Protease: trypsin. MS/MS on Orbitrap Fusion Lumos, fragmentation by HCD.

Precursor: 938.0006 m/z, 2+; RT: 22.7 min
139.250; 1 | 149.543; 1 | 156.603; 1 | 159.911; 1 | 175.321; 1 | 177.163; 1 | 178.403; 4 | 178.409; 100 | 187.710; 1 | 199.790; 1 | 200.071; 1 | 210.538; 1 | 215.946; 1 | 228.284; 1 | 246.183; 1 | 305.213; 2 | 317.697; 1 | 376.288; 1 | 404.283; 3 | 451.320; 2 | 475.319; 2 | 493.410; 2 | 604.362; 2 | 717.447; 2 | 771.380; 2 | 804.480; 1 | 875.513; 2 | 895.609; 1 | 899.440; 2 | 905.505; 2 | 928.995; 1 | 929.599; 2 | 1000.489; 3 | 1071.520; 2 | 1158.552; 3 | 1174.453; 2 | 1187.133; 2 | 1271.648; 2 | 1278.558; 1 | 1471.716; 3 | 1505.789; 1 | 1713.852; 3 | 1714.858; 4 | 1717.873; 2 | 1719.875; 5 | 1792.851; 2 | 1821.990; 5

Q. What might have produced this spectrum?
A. [TMTpro]-VAELSATQC[Carbamidomethyl]C[Carbamidomethyl]K[TMTpro]
Assignment confidence: near certain

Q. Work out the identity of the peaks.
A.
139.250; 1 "n/a" | 149.543; 1 "n/a" | 156.603; 1 "n/a" | 159.911; 1 "n/a" | 175.321; 1 "n/a" | 177.163; 1 "n/a" | 178.403; 4 "n/a" | 178.409; 100 "n/a" | 187.710; 1 "n/a" | 199.790; 1 "n/a" | 200.071; 1 "n/a" | 210.538; 1 "n/a" | 215.946; 1 "n/a" | 228.284; 1 "n/a" | 246.183; 1 "n/a" | 305.213; 2 "whole tag" | 317.697; 1 "n/a" | 376.288; 1 "a1" | 404.283; 3 "b1" | 451.320; 2 "y1" | 475.319; 2 "b2" | 493.410; 2 "n/a" | 604.362; 2 "b3" | 717.447; 2 "b4" | 771.380; 2 "y3" | 804.480; 1 "b5" | 875.513; 2 "b6" | 895.609; 1 "n/a" | 899.440; 2 "y4" | 905.505; 2 "n/a" | 928.995; 1 "precursor-H2O 2+" | 929.599; 2 "n/a" | 1000.489; 3 "y5" | 1071.520; 2 "y6" | 1158.552; 3 "y7" | 1174.453; 2 "n/a" | 1187.133; 2 "n/a" | 1271.648; 2 "y8" | 1278.558; 1 "n/a" | 1471.716; 3 "y10" | 1505.789; 1 "n/a" | 1713.852; 3 "n/a" | 1714.858; 4 "n/a" | 1717.873; 2 "n/a" | 1719.875; 5 "n/a" | 1792.851; 2 "n/a" | 1821.990; 5 "n/a"

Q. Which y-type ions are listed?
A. y1, y3, y4, y5, y6, y7, y8 and y10.

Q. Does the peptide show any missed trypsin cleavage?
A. No.

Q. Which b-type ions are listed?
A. b1, b2, b3, b4, b5 and b6.